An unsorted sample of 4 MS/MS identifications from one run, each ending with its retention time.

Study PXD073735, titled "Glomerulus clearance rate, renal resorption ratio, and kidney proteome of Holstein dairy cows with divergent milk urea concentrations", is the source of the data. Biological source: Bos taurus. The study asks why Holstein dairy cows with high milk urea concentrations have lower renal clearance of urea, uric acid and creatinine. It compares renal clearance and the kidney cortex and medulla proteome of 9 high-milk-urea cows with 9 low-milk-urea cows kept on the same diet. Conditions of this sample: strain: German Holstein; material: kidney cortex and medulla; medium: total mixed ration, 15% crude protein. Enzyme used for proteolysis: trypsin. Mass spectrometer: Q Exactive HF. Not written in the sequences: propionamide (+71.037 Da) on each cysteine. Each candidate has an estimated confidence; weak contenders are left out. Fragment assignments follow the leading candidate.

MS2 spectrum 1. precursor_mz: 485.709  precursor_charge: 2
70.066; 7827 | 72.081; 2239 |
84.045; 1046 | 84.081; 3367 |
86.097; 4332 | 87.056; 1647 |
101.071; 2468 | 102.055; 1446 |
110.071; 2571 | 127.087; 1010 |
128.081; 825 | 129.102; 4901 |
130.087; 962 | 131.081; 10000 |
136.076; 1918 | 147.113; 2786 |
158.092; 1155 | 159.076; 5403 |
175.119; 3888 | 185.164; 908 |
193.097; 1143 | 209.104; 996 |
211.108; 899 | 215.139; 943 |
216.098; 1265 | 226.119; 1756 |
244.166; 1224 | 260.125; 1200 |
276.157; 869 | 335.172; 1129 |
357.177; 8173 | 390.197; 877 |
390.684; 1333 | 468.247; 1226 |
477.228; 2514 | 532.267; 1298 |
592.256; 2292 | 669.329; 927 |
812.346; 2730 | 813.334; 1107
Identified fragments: 131.081 [a2], 159.076 [b2], 129.102 [y1-18], 84.081 [immonium K-17], 147.113 [y1], 812.346 [y7], 477.228 [y4], 592.256 [y5], 136.076 [immonium Y], 87.056 [immonium N], 102.055 [immonium E], 216.098 [b3], 84.045 [immonium E-18], 130.087 [y1-17], 390.197 [y3], 276.157 [y2]
Candidate sequences:
#1 SAGYDSNEK - 99%
RT: 9.0 min

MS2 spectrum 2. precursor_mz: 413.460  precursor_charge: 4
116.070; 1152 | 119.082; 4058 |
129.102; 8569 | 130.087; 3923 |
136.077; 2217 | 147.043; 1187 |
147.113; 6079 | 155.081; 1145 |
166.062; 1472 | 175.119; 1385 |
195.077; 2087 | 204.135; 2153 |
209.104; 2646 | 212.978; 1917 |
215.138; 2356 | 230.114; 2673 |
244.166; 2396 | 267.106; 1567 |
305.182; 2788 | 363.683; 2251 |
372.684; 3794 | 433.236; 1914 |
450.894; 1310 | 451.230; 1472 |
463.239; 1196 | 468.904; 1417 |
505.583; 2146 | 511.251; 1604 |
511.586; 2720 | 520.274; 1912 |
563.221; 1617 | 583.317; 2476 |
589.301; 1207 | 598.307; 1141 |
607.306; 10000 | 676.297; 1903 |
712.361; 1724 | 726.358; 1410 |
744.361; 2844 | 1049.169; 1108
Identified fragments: 607.306 [y7], 129.102 [y1-18], 147.113 [y1], 130.087 [y1-17], 372.684 [y8(2+)], 744.361 [y8], 305.182 [y3], 230.114 [b2], 209.104 [AH internal], 363.683 [y8-18(2+)], 204.135 [y2], 433.236 [y5], 520.274 [y6], 267.106 [HE internal], 451.230 [y13(3+) 13C], 726.358 [y8-18], 450.894 [y13(3+)], 589.301 [y7-18], 598.307 [y12-18(2+)]
Candidate sequences:
#1 TQAHENIIHSSGATGK - 99%
RT: 14.1 min

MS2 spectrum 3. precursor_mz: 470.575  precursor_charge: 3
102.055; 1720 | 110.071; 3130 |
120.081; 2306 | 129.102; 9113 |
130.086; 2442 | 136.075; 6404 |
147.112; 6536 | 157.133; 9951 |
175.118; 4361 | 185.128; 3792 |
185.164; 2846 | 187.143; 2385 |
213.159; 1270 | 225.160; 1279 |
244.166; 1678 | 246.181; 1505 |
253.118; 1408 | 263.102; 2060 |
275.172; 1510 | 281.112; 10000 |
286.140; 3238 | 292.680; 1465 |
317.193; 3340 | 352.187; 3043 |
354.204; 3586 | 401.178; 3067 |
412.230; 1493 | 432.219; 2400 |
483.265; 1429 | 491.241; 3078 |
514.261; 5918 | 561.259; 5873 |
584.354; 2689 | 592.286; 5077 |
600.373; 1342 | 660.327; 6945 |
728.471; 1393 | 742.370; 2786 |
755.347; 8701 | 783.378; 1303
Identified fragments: 129.102 [y1-18], 147.112 [y1], 514.261 [b4], 110.071 [immonium H], 491.241 [b9-17(2+)], 401.178 [b3], 742.370 [b6], 130.086 [y1-17], 102.055 [immonium E], 275.172 [y3], 412.230 [y4], 483.265 [y5], 783.378 [y8]
Candidate sequences:
#1 REDLLN[Deamidated]NAAHAGK - 95%
RT: 28.5 min

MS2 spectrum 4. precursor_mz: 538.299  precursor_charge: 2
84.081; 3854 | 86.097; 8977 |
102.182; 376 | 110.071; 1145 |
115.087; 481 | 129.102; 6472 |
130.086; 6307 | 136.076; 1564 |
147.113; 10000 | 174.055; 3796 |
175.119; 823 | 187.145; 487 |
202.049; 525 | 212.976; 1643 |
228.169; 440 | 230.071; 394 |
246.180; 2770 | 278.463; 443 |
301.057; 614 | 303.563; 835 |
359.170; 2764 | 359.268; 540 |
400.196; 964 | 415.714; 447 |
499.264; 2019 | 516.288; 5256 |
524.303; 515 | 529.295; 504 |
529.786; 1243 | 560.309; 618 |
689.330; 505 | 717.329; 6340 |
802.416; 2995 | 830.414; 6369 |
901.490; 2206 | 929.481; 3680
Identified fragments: 147.113 [y1], 86.097 [immonium L/I], 129.102 [y1-18], 830.414 [b6], 717.329 [b5], 130.086 [y1-17], 84.081 [immonium K-17], 929.481 [b7], 802.416 [a6], 246.180 [y2], 359.170 [b5(2+)], 901.490 [y7-18], 499.264 [b4], 529.786 [p-17(2+)], 400.196 [b3], 560.309 [y4-17], 359.268 [y3], 529.295 [p-18(2+)], 415.714 [b6(2+)], 228.169 [y2-18]
Candidate sequences:
#1 RNEVW[Dioxidation]LVK - 90%
RT: 33.2 min